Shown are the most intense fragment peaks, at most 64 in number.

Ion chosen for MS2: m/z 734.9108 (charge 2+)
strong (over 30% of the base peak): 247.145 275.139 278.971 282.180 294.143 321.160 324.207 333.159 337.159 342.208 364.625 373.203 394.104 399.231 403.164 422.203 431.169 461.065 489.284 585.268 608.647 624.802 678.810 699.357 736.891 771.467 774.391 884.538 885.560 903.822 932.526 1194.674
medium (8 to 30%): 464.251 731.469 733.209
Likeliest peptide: (+26)-TFFYLEQLILR - low, 40%
Measured neutral mass: 1467.807 Da
Fragment ions: 247.145 a2 | 275.139 b2 | 422.203 b3 | 585.268 b4 | 771.467 y6 | 884.538 y7 | 1194.674 y9

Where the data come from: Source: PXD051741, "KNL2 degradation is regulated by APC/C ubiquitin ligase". The sample was obtained from Arabidopsis thaliana. Sample conditions: extract: IgG bead affinity purification, in-gel tryptic digest. For digestion, trypsin was used. MS/MS acquired on maXis.